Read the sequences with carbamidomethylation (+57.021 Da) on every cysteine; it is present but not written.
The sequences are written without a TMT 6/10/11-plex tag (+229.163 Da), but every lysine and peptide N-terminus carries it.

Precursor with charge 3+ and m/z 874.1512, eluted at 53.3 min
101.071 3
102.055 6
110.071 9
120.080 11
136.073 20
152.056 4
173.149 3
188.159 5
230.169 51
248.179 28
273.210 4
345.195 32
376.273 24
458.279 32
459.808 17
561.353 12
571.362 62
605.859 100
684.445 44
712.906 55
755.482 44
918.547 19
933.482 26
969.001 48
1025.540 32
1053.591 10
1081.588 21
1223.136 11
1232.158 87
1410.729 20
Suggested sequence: DLLIAYYDVDYEKNAK (99%)
Elemental formula: C113[13C]12H193N22[15N]3O35
Calculated mass: 2619.4405 Da
Precursor error: -3.3 ppm
Intensity explained: 77%
Bond coverage: 11 of 15
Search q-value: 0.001
Organism: Homo sapiens
Stretches of unproven order: Y7-D8, V9-D10, Y11-E12, N14-A15
Annotation:
605.859	y6 2+
571.362	b3
712.906	y8 2+
230.169	intact tag
969.001	y12 2+
684.445	b4
755.482	b5
1025.540	y13 2+
458.279	b2
345.195	b1
933.482	y11 2+
376.273	y1
136.073	imm Y
1410.729	b10
918.547	b6
459.808	y4 2+
561.353	y3
102.055	imm E

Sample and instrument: Sample: Homo sapiens. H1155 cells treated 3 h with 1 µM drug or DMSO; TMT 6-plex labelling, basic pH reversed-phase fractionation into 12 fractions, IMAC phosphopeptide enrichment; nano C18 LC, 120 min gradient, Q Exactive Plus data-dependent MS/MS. Conditions of this sample: strain: NCI-H1155; material: cells; health: lung cancer cell line; dose: 1 µM; time: 3 h; extract: IMAC phosphopeptide enrichment; tmt channels: DMSO vehicle, foretinib, cabozantinib (duplicates each). Digestion was done with trypsin.